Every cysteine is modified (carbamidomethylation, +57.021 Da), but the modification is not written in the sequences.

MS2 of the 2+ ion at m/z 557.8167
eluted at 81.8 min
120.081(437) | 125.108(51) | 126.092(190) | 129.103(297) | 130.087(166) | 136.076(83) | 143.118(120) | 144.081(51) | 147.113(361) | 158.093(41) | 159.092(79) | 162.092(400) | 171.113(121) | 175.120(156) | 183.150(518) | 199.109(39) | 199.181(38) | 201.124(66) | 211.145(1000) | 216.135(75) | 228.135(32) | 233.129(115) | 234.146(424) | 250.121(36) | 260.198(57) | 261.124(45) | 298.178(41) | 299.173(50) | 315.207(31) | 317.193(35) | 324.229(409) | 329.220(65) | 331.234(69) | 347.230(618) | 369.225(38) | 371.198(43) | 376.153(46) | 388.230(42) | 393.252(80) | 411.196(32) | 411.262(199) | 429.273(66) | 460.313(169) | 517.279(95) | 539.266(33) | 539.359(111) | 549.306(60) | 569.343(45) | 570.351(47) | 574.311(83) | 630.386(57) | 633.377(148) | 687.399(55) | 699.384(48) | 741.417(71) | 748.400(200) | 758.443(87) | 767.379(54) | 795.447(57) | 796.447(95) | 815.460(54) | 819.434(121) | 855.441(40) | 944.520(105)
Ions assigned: 147.113 y1 +K | 260.198 y2 +L | 331.234 y3 +A | 630.386 y6 +ALD | 758.443 y7 +Q | 944.520 y8 +W | 171.113 b1 +[Acetyl]-K | 855.441 b7 | 129.103 y1-18 | 130.087 y1-17 | 741.417 y7-17 | 539.266 b4-17 | 767.379 b6-17 | 143.118 a1 | 549.306 prec-17^2 | 159.092 immonium W
Proposed peptides:
1. [Acetyl]-KWQALDALK - 0.85
2. anything else - 0.15
PTMs: acetylation on the N-terminus; Chemical formula: C52H83N13O14; Precursor error: +0.5 ppm; Intensity explained: 20%; Cleavages seen: 6 of 8; Source protein: Putative cuticle protein (BmorCPH3, C0H6F9); Neutral mass: 1113.619 Da; Residues the ladder does not order: A4-D6

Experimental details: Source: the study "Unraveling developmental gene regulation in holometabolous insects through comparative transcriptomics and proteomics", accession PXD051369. Organism(s): Bombyx mori. Enzymatic digestion was performed using trypsin. Fragmentation: HCD; instrument: Orbitrap Exploris 480.